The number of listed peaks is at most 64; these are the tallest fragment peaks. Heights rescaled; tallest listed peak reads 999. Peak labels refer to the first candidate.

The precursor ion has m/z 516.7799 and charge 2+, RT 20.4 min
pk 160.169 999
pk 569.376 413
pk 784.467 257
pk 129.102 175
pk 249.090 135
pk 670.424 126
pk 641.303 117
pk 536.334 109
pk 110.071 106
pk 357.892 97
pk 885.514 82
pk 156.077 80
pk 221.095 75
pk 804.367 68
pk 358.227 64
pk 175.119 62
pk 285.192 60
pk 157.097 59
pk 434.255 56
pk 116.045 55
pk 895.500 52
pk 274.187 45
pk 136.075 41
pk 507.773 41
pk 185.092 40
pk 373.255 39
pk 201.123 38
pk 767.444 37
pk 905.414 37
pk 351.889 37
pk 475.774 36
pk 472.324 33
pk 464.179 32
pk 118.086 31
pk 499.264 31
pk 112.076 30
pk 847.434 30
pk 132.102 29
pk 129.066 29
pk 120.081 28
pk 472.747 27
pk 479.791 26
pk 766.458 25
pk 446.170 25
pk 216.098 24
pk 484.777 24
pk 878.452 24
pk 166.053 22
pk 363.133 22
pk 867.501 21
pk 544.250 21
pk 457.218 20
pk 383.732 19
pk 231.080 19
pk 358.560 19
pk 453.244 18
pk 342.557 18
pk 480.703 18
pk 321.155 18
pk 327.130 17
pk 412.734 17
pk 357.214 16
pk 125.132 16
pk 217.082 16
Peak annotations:
y5 569.38
y7 784.47
b2 249.09
y6 670.42
y8 885.51
a2 221.10
y1 175.12
y5²⁺ 285.19
y8-H2O²⁺ 434.26
y2 274.19
p-H2O²⁺ 507.77
b2-CH4SO 185.09
y3 373.26
y7-NH3 767.44
y4 472.32
b4 464.18
y7-H2O 766.46
b4-H2O 446.17
p-CH4SO²⁺ 484.78
b3 363.13
y8-H2O 867.50
y7-H2O²⁺ 383.73
b2-H2O 231.08
Putative peptide: M[Oxidation]TNTPVVVR
Confidence: 99%
Could also be: none
Mods: oxidation on M1 | Theoretical neutral mass: 1031.5434 Da | Mass error: +1.8 ppm | Bonds covered: 8 of 8 | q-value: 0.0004 | Protein's organism: Homo sapiens | Measured neutral mass: 1031.545 Da | Order not shown by the fragments: none

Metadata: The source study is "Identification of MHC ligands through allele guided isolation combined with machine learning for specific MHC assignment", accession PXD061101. Organism of origin: Homo sapiens. Sample details: strain: LP-1; material: cell line MHC class I immunopeptides; extract: 20% acetonitrile C18 elution. The analysis was done without digesting the sample with a protease. MS/MS on Q Exactive, fragmentation by HCD.